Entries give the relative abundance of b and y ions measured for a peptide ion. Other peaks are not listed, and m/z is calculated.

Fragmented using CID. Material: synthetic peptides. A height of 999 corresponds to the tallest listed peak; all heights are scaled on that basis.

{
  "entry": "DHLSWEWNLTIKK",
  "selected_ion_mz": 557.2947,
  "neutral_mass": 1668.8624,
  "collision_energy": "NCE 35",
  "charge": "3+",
  "msms": [[183.5922,8,"b3 2+"],[227.1082,10,"b4 2+"],[245.1734,12,"y4 2+"],[253.0931,264,"b2"],[275.2078,41,"y2"],[301.7154,56,"y5 2+"],[320.1479,19,"b5 2+"],[358.7369,61,"y6 2+"],[366.1772,133,"b3"],[384.6692,15,"b6 2+"],[388.2918,51,"y3"],[451.7766,281,"y7 2+"],[453.2092,74,"b4"],[477.7089,36,"b7 2+"],[489.3395,311,"y4"],[516.2979,55,"y8 2+"],[534.7303,59,"b8 2+"],[591.2723,36,"b9 2+"],[602.4236,226,"y5"],[609.3375,102,"y9 2+"],[639.2885,91,"b5"],[641.7962,33,"b10 2+"],[652.8535,267,"y10 2+"],[698.3383,41,"b11 2+"],[709.3956,999,"y11 2+"],[716.4665,318,"y6"],[762.3857,62,"b12 2+"],[768.3311,405,"b6"],[777.9250,7,"y12 2+"],[902.5458,123,"y7"],[954.4105,58,"b7"],[1031.5884,26,"y8"],[1068.4534,59,"b8"],[1181.5375,7,"b9"],[1217.6677,3,"y9"],[1282.5851,6,"b10"],[1304.6997,1,"y10"],[1395.6692,9,"b11"]]
}

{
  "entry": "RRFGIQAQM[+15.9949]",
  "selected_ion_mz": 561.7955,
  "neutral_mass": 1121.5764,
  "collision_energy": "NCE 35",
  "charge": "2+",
  "msms": [[166.0532,84,"y1"],[259.1533,31,"b4 2+"],[294.1118,70,"y2"],[313.2095,90,"b2"],[315.6954,10,"b5 2+"],[365.1489,82,"y3"],[379.7246,131,"b6 2+"],[415.2432,214,"b7 2+"],[460.2779,45,"b3"],[479.2725,999,"b8 2+"],[483.7449,2,"y8 2+"],[493.2075,89,"y4"],[517.2994,28,"b4"],[606.2916,19,"y5"],[630.3834,61,"b5"],[663.3130,21,"y6"],[758.4420,20,"b6"],[810.3815,83,"y7"],[829.4791,54,"b7"],[957.5377,85,"b8"],[966.4825,32,"y8"]]
}

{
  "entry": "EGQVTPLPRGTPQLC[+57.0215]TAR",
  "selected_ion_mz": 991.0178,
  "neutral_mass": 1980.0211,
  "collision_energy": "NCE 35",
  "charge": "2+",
  "msms": [[315.1299,18,"b3"],[347.2037,6,"y3"],[414.1983,14,"b4"],[502.2531,25,"y9 2+"],[507.2344,18,"y4"],[515.2460,13,"b5"],[518.2827,1,"b10 2+"],[612.2988,4,"b6"],[617.3329,7,"b12 2+"],[620.3185,59,"y5"],[628.8300,57,"y11 2+"],[681.3622,11,"b13 2+"],[685.3721,4,"y12 2+"],[725.3828,44,"b7"],[733.8984,108,"y13 2+"],[737.9042,6,"b14 2+"],[748.3770,11,"y6"],[784.4223,64,"y14 2+"],[817.9196,9,"b15 2+"],[822.4356,9,"b8"],[833.9565,34,"y15 2+"],[845.4298,150,"y7"],[868.4434,25,"b16 2+"],[897.9858,21,"y16 2+"],[926.4965,999,"y17 2+"],[946.4775,89,"y8"],[978.5367,56,"b9"],[1003.4990,131,"y9"],[1035.5582,20,"b10"],[1136.6058,64,"b11"],[1159.6001,1,"y10"],[1233.6586,8,"b12"],[1256.6528,11,"y11"],[1361.7172,43,"b13"],[1369.7369,6,"y12"],[1466.7897,5,"y13"],[1474.8013,45,"b14"],[1567.8373,2,"y14"],[1634.8319,28,"b15"],[1735.8796,18,"b16"],[1806.9167,72,"b17"]]
}

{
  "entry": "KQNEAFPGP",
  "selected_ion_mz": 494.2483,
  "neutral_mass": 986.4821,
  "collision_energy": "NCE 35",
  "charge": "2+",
  "msms": [[173.0921,48,"y2"],[257.1608,7,"b2"],[270.1448,682,"y3"],[286.1454,3,"b5 2+"],[359.6796,7,"b6 2+"],[371.2037,8,"b3"],[408.2060,26,"b7 2+"],[417.2133,160,"y4"],[436.7167,35,"b8 2+"],[488.2504,3,"y5"],[500.2463,17,"b4"],[571.2834,164,"b5"],[617.2930,11,"y6"],[718.3519,999,"b6"],[731.3359,12,"y7"],[815.4046,11,"b7"],[859.3945,7,"y8"],[872.4261,98,"b8"]]
}

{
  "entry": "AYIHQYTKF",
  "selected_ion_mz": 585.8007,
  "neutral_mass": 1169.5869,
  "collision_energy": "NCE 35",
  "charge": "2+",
  "msms": [[166.0863,16,"y1"],[235.1077,239,"b2"],[294.1812,176,"y2"],[307.1583,4,"b5 2+"],[348.1918,54,"b3"],[395.2289,143,"y3"],[412.2085,248,"y6 2+"],[439.2138,40,"b7 2+"],[468.7505,643,"y7 2+"],[485.2507,302,"b4"],[503.2613,529,"b8 2+"],[550.2822,154,"y8 2+"],[558.2922,220,"y4"],[613.3093,189,"b5"],[686.3508,302,"y5"],[776.3726,336,"b6"],[823.4097,666,"y6"],[877.4203,999,"b7"],[936.4938,248,"y7"],[1005.5153,129,"b8"],[1099.5571,2,"y8"]]
}

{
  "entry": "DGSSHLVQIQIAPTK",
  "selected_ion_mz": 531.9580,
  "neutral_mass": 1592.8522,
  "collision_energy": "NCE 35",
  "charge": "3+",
  "msms": [[173.0557,23,"b2"],[173.1103,23,"y3 2+"],[208.6288,8,"y4 2+"],[248.1605,38,"y2"],[260.0877,36,"b3"],[265.1708,23,"y5 2+"],[299.1350,16,"b6 2+"],[329.2001,181,"y6 2+"],[345.2133,999,"y3"],[347.1198,45,"b4"],[348.6692,120,"b7 2+"],[385.7422,288,"y7 2+"],[412.6985,561,"b8 2+"],[416.2504,903,"y4"],[449.7715,241,"y8 2+"],[555.8477,38,"y10 2+"],[589.8118,766,"b11 2+"],[597.2627,164,"b6"],[624.3771,73,"y11 2+"],[625.3304,664,"b12 2+"],[657.3930,942,"y6"],[667.8932,113,"y12 2+"],[673.8568,103,"b13 2+"],[696.3311,474,"b7"],[711.4092,195,"y13 2+"],[724.3806,149,"b14 2+"],[739.9199,36,"y14 2+"],[770.4771,445,"y7"],[824.3897,830,"b8"],[898.5356,87,"y8"],[937.4738,162,"b9"],[997.6041,2,"y9"],[1065.5323,54,"b10"],[1178.6165,2,"b11"],[1249.6536,3,"b12"],[1334.7791,1,"y12"]]
}

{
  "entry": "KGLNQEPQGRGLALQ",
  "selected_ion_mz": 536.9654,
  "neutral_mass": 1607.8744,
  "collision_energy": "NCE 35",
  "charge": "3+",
  "msms": [[186.1237,1,"b2"],[207.1290,1,"b4 2+"],[260.1605,31,"y2"],[271.1583,1,"b5 2+"],[299.2078,2,"b3"],[329.2057,1,"y6 2+"],[331.1976,23,"y3"],[335.6796,8,"b6 2+"],[357.7165,2,"y7 2+"],[384.2060,1,"b7 2+"],[413.2507,2,"b4"],[421.7458,1,"y8 2+"],[444.2816,1,"y4"],[448.2352,13,"b8 2+"],[470.2722,48,"y9 2+"],[476.7460,2,"b9 2+"],[501.3031,4,"y5"],[541.3093,1,"b5"],[583.3073,1,"b11 2+"],[598.8228,1,"y11 2+"],[639.8493,79,"b12 2+"],[655.8442,2,"y12 2+"],[657.4042,1,"y6"],[670.3519,26,"b6"],[675.3679,269,"b13 2+"],[712.3862,1,"y13 2+"],[714.4257,14,"y7"],[731.9099,999,"b14 2+"],[740.8970,8,"y14 2+"],[767.4046,1,"b7"],[842.4843,2,"y8"],[895.4632,1,"b8"],[939.5370,6,"y9"],[952.4847,1,"b9"],[1165.6073,1,"b11"]]
}

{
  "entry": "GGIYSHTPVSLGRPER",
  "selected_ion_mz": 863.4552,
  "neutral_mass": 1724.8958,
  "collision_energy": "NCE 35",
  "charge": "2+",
  "msms": [[304.1616,15,"y2"],[391.1976,35,"b4"],[401.2143,383,"y3"],[457.2643,31,"y8 2+"],[478.2296,29,"b5"],[500.2484,28,"b10 2+"],[505.7907,27,"y9 2+"],[556.3146,94,"y10 2+"],[557.3154,37,"y4"],[585.3011,90,"b12 2+"],[614.3369,100,"y5"],[615.2885,370,"b6"],[624.8440,326,"y11 2+"],[663.3517,86,"b13 2+"],[668.3600,345,"y12 2+"],[716.3362,999,"b7"],[727.4210,138,"y6"],[749.8917,214,"y13 2+"],[776.3994,390,"b15 2+"],[806.4337,215,"y14 2+"],[813.3890,76,"b8"],[814.4530,236,"y7"],[834.9445,171,"y15 2+"],[912.4574,165,"b9"],[913.5214,96,"y8"],[999.4894,40,"b10"],[1010.5742,722,"y9"],[1111.6218,246,"y10"],[1112.5735,244,"b11"],[1169.5950,63,"b12"],[1248.6808,67,"y11"],[1325.6960,451,"b13"],[1335.7128,48,"y12"],[1422.7488,11,"b14"],[1498.7761,7,"y13"],[1551.7914,630,"b15"]]
}

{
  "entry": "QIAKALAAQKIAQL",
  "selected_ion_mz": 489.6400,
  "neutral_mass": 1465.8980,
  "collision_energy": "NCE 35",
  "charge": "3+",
  "msms": [[132.1019,1,"y1"],[221.1446,1,"b4 2+"],[242.1499,90,"b2"],[260.1605,70,"y2"],[313.1870,36,"b3"],[313.2052,36,"b6 2+"],[331.1976,55,"y3"],[348.7238,22,"b7 2+"],[350.7213,57,"y6 2+"],[384.2423,79,"b8 2+"],[386.2398,87,"y7 2+"],[421.7584,50,"y8 2+"],[441.2820,136,"b4"],[444.2816,72,"y4"],[448.2716,55,"b9 2+"],[478.3004,999,"y9 2+"],[512.3191,56,"b5"],[513.8190,14,"y10 2+"],[568.8611,131,"b11 2+"],[572.3766,184,"y5"],[577.8664,31,"y11 2+"],[604.3797,185,"b12 2+"],[613.3850,475,"y12 2+"],[625.4032,19,"b6"],[668.4090,465,"b13 2+"],[696.4403,29,"b7"],[700.4352,194,"y6"],[767.4774,18,"b8"],[771.4723,83,"y7"],[842.5094,28,"y8"],[895.5359,17,"b9"],[955.5935,1,"y9"],[1023.6309,3,"b10"],[1026.6306,2,"y10"]]
}

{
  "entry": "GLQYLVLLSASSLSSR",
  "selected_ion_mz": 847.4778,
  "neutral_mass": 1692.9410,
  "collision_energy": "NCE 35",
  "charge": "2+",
  "msms": [[262.1510,14,"y2"],[349.1830,117,"y3"],[397.7038,8,"y8 2+"],[462.2347,71,"b4"],[462.2671,71,"y4"],[549.2991,214,"y5"],[560.3220,11,"y11 2+"],[575.3188,44,"b5"],[636.3311,303,"y6"],[674.3872,158,"b6"],[698.3958,2,"y13 2+"],[707.3682,999,"y7"],[762.4250,121,"y14 2+"],[787.4713,285,"b7"],[794.4003,931,"y8"],[900.5553,805,"b8"],[907.4843,309,"y9"],[987.5873,908,"b9"],[1020.5684,169,"y10"],[1058.6245,213,"b10"],[1119.6368,83,"y11"],[1145.6565,190,"b11"],[1232.6885,40,"b12"],[1232.7208,40,"y12"],[1345.7726,65,"b13"],[1395.7842,20,"y13"],[1432.8046,49,"b14"],[1519.8367,13,"b15"]]
}

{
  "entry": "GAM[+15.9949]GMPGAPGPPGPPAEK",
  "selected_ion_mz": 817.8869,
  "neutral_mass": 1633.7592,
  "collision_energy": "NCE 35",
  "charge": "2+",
  "msms": [[276.1013,6,"b3"],[276.1554,6,"y2"],[333.1227,11,"b4"],[347.1925,1,"y3"],[425.2269,1,"y9 2+"],[444.2453,3,"y4"],[464.1632,185,"b5"],[473.7533,5,"y10 2+"],[509.2718,1,"y11 2+"],[537.7825,1,"y12 2+"],[541.2980,27,"y5"],[561.2159,16,"b6"],[586.3090,103,"y13 2+"],[598.3195,5,"y6"],[618.2374,17,"b7"],[651.8292,13,"y14 2+"],[680.3399,10,"y15 2+"],[689.2745,359,"b8"],[695.3723,16,"y7"],[753.8576,31,"y16 2+"],[786.3273,65,"b9"],[789.3762,5,"y17 2+"],[792.4250,45,"y8"],[843.3488,29,"b10"],[849.4465,12,"y9"],[940.4016,12,"b11"],[946.4993,577,"y10"],[1017.5364,25,"y11"],[1037.4543,5,"b12"],[1074.5579,26,"y12"],[1094.4757,28,"b13"],[1171.6106,999,"y13"],[1191.5286,2,"b14"],[1288.5813,2,"b15"],[1302.6511,9,"y14"],[1359.6184,35,"b16"],[1359.6726,35,"y15"],[1488.6610,27,"b17"],[1506.7080,1,"y16"]]
}

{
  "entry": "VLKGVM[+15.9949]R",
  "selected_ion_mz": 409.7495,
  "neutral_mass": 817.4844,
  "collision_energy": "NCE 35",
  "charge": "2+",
  "msms": [[175.1190,74,"y1"],[213.1598,132,"b2"],[249.1759,5,"b5 2+"],[303.6732,999,"y5 2+"],[322.1544,37,"y2"],[341.2547,32,"b3"],[360.2153,374,"y6 2+"],[398.2762,32,"b4"],[421.2228,40,"y3"],[478.2442,669,"y4"],[497.3446,17,"b5"],[606.3392,653,"y5"],[644.3800,25,"b6"],[719.4233,29,"y6"]]
}

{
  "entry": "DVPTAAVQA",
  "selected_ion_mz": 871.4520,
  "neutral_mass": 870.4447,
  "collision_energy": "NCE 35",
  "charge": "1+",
  "msms": [[312.1554,3,"b3"],[317.1819,9,"y3"],[388.2191,19,"y4"],[413.2031,4,"b4"],[459.2562,26,"y5"],[484.2402,39,"b5"],[555.2773,327,"b6"],[560.3038,2,"y6"],[654.3457,999,"b7"],[657.3566,702,"y7"],[756.4250,7,"y8"],[782.4043,459,"b8"]]
}

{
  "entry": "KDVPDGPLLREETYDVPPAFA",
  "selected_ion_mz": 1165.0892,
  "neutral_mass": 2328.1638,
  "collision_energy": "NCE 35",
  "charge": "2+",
  "msms": [[343.1976,8,"b3"],[405.2133,51,"y4"],[440.2504,10,"b4"],[502.2660,999,"y5"],[546.3140,1,"b10 2+"],[555.2773,209,"b5"],[601.3344,151,"y6"],[612.2988,7,"b6"],[675.3566,6,"b12 2+"],[709.3515,4,"b7"],[716.3614,8,"y7"],[725.8804,6,"b13 2+"],[754.3750,5,"y13 2+"],[807.4121,11,"b14 2+"],[822.4356,8,"b8"],[859.4434,7,"y15 2+"],[864.9256,68,"b15 2+"],[879.4247,19,"y8"],[887.9542,11,"y16 2+"],[914.4598,113,"b16 2+"],[935.5197,31,"b9"],[945.4677,18,"y17 2+"],[962.9862,140,"b17 2+"],[980.4724,15,"y9"],[993.9940,55,"y18 2+"],[1011.5126,45,"b18 2+"],[1043.5282,135,"y19 2+"],[1047.0311,344,"b19 2+"],[1091.6207,27,"b10"],[1109.5150,12,"y10"],[1120.5653,666,"b20 2+"],[1220.6633,21,"b11"],[1238.5576,2,"y11"],[1349.7059,48,"b12"],[1394.6587,44,"y12"],[1450.7537,20,"b13"],[1507.7427,14,"y13"],[1613.8170,69,"b14"],[1620.8268,2,"y14"],[1717.8795,18,"y15"],[1728.8439,385,"b15"],[1774.9010,383,"y16"],[1827.9124,990,"b16"],[1889.9280,9,"y17"],[1924.9651,9,"b17"],[1986.9807,50,"y18"]]
}